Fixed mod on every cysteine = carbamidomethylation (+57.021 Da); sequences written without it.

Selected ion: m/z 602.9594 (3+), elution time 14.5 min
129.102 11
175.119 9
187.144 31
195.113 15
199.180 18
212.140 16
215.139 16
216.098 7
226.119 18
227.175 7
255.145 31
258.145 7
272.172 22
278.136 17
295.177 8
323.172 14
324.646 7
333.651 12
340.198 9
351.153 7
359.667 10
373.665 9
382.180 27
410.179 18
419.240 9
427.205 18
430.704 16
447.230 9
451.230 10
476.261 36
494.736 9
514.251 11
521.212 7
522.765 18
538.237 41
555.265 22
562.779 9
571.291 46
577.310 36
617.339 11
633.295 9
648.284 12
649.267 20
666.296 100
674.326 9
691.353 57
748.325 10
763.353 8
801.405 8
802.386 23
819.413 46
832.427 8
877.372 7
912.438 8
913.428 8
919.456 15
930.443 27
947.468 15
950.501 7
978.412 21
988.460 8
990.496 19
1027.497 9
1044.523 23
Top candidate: TGNHQQPPQQNTGFPR
Assignment confidence: 0.99
Mods: none
Share of listed intensity explained: 71%
Bond coverage: 12 of 15
From protein: Caprin-1 (CAPRIN1, Q14444)
Residues: 584-599
Order not shown by the fragments: T1-H4
What each peak is: 175.119 [y1] | 195.113 [PP internal] | 216.098 [NT internal] | 226.119 [QP internal] | 255.145 [y2-NH3] | 272.172 [y2] | 323.172 [QPP internal] | 324.646 [b6-H2O++] | 333.651 [b6++] | 373.665 [b7-NH3++] | 382.180 [b7++] | 410.179 [b4] | 419.240 [y3] | 430.704 [b8++] | 451.230 [QQPP internal] | 476.261 [y4] | 494.736 [b9++] | 514.251 [y9-NH3++] | 521.212 [b5-NH3] | 522.765 [y9++] | 538.237 [b5] | 562.779 [y10-NH3++] | 571.291 [y10++] | 577.310 [y5] | 648.284 [b6-H2O] | 649.267 [b6-NH3] | 666.296 [b6] | 674.326 [y6-NH3] | 691.353 [y6] | 763.353 [b7] | 801.405 [y7-H2O] | 802.386 [y7-NH3] | 819.413 [y7] | 930.443 [y8-NH3] | 947.468 [y8] | 988.460 [b9] | 1027.497 [y9-NH3] | 1044.523 [y9]

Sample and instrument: The material is from Homo sapiens. Experimental condition: clinical group: histologically normal; time: adult; material: monocytes; extract: basic reversed-phase peptide fractionation; method: basic reversed-phase fractionation, LTQ Orbitrap Elite; fraction: 26. Precursors were fragmented using HCD.